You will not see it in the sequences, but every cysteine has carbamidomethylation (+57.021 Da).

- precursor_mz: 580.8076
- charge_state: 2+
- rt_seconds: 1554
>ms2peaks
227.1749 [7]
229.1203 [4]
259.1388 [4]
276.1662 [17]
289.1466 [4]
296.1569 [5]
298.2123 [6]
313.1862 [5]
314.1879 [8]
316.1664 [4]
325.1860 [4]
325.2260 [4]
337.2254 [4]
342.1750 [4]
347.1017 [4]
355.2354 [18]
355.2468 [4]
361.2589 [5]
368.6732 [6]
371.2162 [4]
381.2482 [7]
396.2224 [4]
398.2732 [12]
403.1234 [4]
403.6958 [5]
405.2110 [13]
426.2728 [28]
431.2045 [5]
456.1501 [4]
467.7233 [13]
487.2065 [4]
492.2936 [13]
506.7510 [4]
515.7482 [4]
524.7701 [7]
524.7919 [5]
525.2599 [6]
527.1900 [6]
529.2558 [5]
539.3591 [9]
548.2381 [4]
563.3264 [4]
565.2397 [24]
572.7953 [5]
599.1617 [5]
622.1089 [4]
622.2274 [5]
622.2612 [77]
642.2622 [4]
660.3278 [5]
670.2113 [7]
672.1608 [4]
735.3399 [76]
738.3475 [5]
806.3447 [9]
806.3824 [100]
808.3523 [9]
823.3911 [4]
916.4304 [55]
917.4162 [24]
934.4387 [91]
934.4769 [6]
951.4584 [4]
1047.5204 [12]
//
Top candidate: ILQALGCETR - near certain, 99%
PTMs: only the fixed ones | Precursor error: -1.1 ppm | Source protein: NADPH-dependent FMN reductase ArsH (CCNA_01574, A0A0H3C6Z4) | Position in protein: 55-64 | Residues whose order the peaks leave open: T9-R10
Peak assignments: 227.1749 b2, 259.1388 y2-17, 276.1662 y2, 313.1862 internal-LQA, 337.2254 b3-18, 347.1017 internal-GCE, 355.2354 b3, 398.2732 a4, 403.6958 y7^2+, 405.2110 y3, 426.2728 b4, 467.7233 y8^2+, 515.7482 y9-17^2+, 539.3591 b5, 565.2397 y4, 622.2612 y5, 735.3399 y6, 806.3824 y7, 916.4304 y8-18, 917.4162 y8-17, 934.4387 y8, 1047.5204 y9

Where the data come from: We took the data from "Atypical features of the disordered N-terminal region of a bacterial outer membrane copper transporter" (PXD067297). Derived from Caulobacter vibrioides NA1000. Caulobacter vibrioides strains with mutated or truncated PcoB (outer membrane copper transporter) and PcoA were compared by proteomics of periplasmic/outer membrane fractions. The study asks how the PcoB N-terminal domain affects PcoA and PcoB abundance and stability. Proteolysis was carried out with trypsin. Note that the instrument was timsTOF Pro.